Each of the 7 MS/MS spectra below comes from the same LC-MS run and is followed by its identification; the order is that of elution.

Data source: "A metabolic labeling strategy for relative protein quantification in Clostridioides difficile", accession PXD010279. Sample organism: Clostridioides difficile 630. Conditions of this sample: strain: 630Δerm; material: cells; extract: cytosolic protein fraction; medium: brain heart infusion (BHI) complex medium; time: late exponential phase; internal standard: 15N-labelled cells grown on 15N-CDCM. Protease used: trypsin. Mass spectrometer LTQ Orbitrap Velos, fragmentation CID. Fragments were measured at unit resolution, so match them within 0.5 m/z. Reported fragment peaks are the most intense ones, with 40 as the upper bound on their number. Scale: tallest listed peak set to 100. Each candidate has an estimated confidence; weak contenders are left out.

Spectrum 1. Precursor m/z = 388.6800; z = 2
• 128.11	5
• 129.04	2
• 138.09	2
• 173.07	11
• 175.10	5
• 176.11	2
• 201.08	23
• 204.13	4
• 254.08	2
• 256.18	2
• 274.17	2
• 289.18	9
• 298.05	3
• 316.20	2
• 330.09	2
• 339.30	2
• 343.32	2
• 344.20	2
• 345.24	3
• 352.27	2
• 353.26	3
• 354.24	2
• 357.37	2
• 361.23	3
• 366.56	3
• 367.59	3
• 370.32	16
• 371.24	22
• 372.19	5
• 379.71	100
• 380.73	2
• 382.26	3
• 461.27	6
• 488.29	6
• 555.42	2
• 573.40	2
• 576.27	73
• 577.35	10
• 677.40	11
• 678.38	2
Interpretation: VTDGDNR, 0.99
Share of listed intensity explained: 73%; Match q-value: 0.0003; Protein match: ABC-type transport system, iron-family extracellular solute-binding protein (CD630_29990, Q184J0); Residues: 66-72; Order taken from the database: G4-D5
Annotated peaks:
a2	173.07
y1	175.10
b2	201.08
y2	289.18
b3	316.20
y6^2	339.30
a4	345.24
precursor-18^2	379.71
y4	461.27
b5	488.29
y5	576.27
y5 isotope	577.35
y6	677.40
y6 isotope	678.38

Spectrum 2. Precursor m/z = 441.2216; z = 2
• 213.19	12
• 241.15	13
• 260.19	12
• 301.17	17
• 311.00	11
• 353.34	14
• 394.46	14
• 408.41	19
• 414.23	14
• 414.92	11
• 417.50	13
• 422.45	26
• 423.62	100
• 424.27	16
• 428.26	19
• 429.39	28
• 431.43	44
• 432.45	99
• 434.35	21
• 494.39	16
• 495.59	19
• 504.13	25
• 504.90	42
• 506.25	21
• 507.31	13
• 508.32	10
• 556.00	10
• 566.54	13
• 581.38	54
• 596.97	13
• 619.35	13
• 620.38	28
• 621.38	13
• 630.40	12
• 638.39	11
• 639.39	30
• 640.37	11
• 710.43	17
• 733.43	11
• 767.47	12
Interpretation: NGESFTVK, 0.98
Share of listed intensity explained: 25%; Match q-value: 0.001; Protein match: serine-type D-Ala-D-Ala carboxypeptidase (dacF1, Q182I4); Residues: 100-107; Order taken from the database: F5-K8
Annotated peaks:
b3	301.17
precursor-18^2	432.45
y4	494.39
y5	581.38
b6-17	619.35
y6	710.43
y7	767.47

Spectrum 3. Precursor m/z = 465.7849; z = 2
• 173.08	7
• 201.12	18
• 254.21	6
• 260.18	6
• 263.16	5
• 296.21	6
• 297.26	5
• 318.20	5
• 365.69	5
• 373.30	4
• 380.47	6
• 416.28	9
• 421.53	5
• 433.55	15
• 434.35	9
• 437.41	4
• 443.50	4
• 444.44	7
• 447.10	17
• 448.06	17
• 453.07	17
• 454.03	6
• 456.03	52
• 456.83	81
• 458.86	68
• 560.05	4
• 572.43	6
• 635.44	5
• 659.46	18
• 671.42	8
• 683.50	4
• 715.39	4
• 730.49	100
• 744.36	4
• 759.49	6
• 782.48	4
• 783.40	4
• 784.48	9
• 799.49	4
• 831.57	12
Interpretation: VTASQAIIK, 0.99
Share of listed intensity explained: 50%; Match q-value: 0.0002; Protein match: Threonine synthase (thrC, Q185Q9); Residues: 13-21; Order taken from the database: none
Annotated peaks:
a2	173.08
b2	201.12
b3-18	254.21
y2	260.18
y3	373.30
y8^2	416.28
y4	444.44
precursor-18^2	456.83
y5	572.43
y6	659.46
b7	671.42
y7	730.49
b8	784.48
y8	831.57

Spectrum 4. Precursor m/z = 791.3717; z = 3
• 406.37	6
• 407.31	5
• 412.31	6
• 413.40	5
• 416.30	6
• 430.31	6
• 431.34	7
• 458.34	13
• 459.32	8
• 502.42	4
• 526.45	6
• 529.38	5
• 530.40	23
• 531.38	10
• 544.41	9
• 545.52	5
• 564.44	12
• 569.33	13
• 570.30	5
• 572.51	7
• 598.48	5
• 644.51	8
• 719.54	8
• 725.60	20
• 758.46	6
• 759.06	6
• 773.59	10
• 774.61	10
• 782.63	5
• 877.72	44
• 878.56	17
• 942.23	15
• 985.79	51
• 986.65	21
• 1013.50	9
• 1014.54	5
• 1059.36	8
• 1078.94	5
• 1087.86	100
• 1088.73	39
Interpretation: VVGFSEPNSSSASKGETLGDTM[Oxidation]R, 0.90
Share of listed intensity explained: 44%; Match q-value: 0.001; Protein match: Aspartate carbamoyltransferase catalytic subunit (pyrB, Q18CS8); Residues: 70-92; Order taken from the database: G3-F4, P7-E16, T17-R23
Annotated peaks:
y21^3	725.60
b16-18^2	773.59
b16^2	782.63
y17^2	877.72
y18^2	942.23
y19^2	985.79
y21^2	1087.86

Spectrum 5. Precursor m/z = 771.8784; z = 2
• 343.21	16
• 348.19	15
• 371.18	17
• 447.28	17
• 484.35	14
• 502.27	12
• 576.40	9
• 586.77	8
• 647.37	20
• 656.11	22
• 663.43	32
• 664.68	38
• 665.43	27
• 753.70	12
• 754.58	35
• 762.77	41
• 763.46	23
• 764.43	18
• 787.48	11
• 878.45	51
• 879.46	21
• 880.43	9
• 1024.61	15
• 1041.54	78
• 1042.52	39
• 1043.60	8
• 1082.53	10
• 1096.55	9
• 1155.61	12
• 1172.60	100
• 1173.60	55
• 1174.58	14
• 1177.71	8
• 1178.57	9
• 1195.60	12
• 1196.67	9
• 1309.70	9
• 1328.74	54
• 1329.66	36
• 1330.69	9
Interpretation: TIGVMYNTSEVNSK, 0.99
Share of listed intensity explained: 82%; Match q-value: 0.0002; Protein match: ABC-type transport system, sugar-family extracellular solute-binding protein (CD630_08730, Q18A65); Residues: 178-191; Order taken from the database: T1-I2, G3-V4, S13-K14
Annotated peaks:
a4	343.21
y3	348.19
b4	371.18
y4	447.28
b5-18	484.35
b5	502.27
y5	576.40
y10^2	586.77
b6-18	647.37
y6	663.43
y12^2	664.68
b6	665.43
precursor-18^2	762.77
y7	764.43
y8	878.45
y8 isotope	879.46
y9	1041.54
y9 isotope	1042.52
b10	1096.55
y10-17	1155.61
y10	1172.60
y10 isotope	1173.60
b11-18	1177.71
b11-17	1178.57
b11	1195.60
b11 isotope	1196.67
b12	1309.70
y12	1328.74
y12 isotope	1329.66

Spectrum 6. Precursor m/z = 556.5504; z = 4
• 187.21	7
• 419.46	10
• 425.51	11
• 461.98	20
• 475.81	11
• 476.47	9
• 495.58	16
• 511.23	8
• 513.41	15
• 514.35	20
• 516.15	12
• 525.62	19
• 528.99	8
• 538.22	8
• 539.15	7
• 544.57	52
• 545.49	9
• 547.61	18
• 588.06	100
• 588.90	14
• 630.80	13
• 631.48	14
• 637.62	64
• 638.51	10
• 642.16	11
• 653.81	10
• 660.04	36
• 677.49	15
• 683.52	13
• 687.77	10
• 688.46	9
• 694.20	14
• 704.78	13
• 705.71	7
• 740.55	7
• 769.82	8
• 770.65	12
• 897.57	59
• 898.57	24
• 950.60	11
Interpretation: FVVHTVGPIVSGGQPSKEQEK, 0.90
Share of listed intensity explained: 55%; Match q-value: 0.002; Protein match: Protein-ADP-ribose hydrolase (CD630_08650, Q18A61); Residues: 185-205; Order taken from the database: F1-V2, V3-T5, G12-K21
Annotated peaks:
b8^2 or y12-18^3	419.46
y12^3	425.51
b9^2	475.81
y14^3	495.58
y15^3	514.35
b10^2	525.62
y10^2	544.57
y16^3	547.61
y11^2	588.06
y12^2	637.62
y19^3	660.04
b6	683.52
y13^2	694.20
b7	740.55
b9	950.60

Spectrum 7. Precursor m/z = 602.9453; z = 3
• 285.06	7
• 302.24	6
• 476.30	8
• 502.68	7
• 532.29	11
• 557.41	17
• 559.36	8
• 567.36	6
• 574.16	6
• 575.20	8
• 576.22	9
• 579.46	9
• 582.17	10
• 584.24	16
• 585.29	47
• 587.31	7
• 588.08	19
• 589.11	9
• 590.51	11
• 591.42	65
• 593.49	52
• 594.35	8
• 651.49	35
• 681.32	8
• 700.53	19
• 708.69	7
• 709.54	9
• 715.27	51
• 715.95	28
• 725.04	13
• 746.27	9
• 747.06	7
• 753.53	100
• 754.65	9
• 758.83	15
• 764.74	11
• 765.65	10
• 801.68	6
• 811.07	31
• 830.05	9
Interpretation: WDGFSTGAHEDKMGIR, 0.90
Share of listed intensity explained: 43%; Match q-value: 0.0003; Protein match: Acyl-CoA dehydrogenase, short-chain specific (acdB, Q188I5); Residues: 188-203; Order taken from the database: S5-T6, G7-K12, M13-R16
Annotated peaks:
b2	302.24
y4	476.30
y14^3	502.68
y10^2	557.41
b5-18	575.20
y5-17	587.31
b11-18^2 or b5	593.49
y12^2	651.49
y13-18^2	715.95
y13^2	725.04
y14^2	753.53
y15^2	811.07